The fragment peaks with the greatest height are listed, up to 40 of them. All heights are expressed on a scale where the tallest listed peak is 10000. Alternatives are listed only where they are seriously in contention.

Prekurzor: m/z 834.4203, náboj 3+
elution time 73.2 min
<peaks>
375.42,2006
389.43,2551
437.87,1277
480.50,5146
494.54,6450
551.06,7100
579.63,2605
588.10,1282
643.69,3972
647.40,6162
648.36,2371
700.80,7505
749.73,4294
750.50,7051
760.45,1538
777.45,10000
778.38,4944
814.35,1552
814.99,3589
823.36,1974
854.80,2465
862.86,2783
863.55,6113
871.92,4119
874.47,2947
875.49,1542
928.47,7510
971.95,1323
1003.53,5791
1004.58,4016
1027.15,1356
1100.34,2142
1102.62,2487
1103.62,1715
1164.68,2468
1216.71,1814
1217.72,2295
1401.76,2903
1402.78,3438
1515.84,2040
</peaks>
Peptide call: (tmt)-YC(cam)SHPLLGQNVENISQQER
Conf.: 99%
Other possibilities: none
Elemental formula: C103[13C]4H170N31[15N]O35S; Precursor mass error: +2.4 ppm; Backbone bonds with an ion: 10 of 18; Source protein: Folliculin-interacting protein 1 (FNIP1, Q8TF40); Location: 612-630; Precursor neutral mass: 2500.239 Da; Order taken from the database: Y1-H4, P5-L6, E12-N13, Q16-R19
Peak assignments: 389.43 (b4^2+) | 437.87 (b5^2+ or y7^2+) | 494.54 (b6^2+) | 551.06 (b7^2+) | 579.63 (b8^2+) | 643.69 (b9^2+) | 647.40 (y5) | 648.36 (y5 M+1) | 700.80 (b10^2+) | 749.73 (b11^2+) | 760.45 (y6) | 777.45 (b4) | 778.38 (b4 M+1) | 814.35 (y14^2+ or b12^2+) | 871.92 (b13^2+) | 874.47 (y7 or b5) | 971.95 (b15^2+) | 1003.53 (y8) | 1004.58 (y8 M+1) | 1102.62 (y9) | 1103.62 (y9 M+1) | 1216.71 (y10) | 1401.76 (y12)

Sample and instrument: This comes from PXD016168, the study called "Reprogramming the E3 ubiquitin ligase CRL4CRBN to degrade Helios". The sample analysed here came from Homo sapiens. Enzyme: trypsin. The measurements used Orbitrap Fusion Lumos as the mass spectrometer and CID for fragmentation. Fragment tolerance: 0.5 m/z.